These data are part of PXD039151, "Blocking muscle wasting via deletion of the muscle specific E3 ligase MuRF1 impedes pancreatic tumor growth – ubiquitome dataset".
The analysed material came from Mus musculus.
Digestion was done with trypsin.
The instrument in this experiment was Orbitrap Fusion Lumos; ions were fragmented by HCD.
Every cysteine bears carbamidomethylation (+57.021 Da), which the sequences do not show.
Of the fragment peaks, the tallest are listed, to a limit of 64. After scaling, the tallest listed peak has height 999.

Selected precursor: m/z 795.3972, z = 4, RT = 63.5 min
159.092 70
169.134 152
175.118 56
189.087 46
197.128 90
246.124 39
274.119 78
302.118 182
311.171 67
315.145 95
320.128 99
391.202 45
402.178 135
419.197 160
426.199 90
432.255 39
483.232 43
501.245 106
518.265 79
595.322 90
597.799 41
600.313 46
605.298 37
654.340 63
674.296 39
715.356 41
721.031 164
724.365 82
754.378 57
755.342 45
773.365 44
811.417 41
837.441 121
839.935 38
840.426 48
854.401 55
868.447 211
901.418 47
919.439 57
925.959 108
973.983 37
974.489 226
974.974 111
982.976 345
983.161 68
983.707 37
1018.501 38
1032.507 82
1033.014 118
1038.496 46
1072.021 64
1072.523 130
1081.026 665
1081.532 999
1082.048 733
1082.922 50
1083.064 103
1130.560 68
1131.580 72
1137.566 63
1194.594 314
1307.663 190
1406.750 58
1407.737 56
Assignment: STMVVSWQVPVNDGGSQVIGYHLEYKER (99%)
Modified residues: none
Chemical formula: C141H216N38O44S
Peak labels: 159.09 is immonium W | 169.13 is internal VP-CO | 175.12 is y1 | 189.09 is b2 | 197.13 is internal VP | 246.12 is internal SW-CO | 274.12 is internal SW | 302.12 is b3-H2O | 311.17 is internal PVN | 315.15 is internal WQ | 320.13 is b3 | 391.20 is a4 | 402.18 is internal SWQ | 419.20 is b4 | 426.20 is internal PVND | 432.26 is y3 | 501.25 is internal VSWQ | 518.27 is b5 | 595.32 is y4 | 597.80 is y9++ | 605.30 is b6 | 654.34 is y10++ | 721.03 is y19+++ | 724.37 is y5 | 773.37 is b7-H2O | 811.42 is y13++ | 837.44 is y6 | 839.94 is y14++ | 868.45 is y15++ | 901.42 is b8-H2O | 919.44 is b8 | 925.96 is y16++ | 973.98 is y17-H2O++ | 974.49 is y7 | 982.98 is y17++ | 1018.50 is b9 | 1032.51 is y18++ | 1033.01 is y18++ M+1 | 1072.02 is y19-H2O++ | 1072.52 is y19-NH3++ | 1081.03 is y19++ | 1081.53 is y19++ M+1 | 1130.56 is y20++ | 1137.57 is y8 | 1194.59 is y9 | 1307.66 is y10 | 1406.75 is y11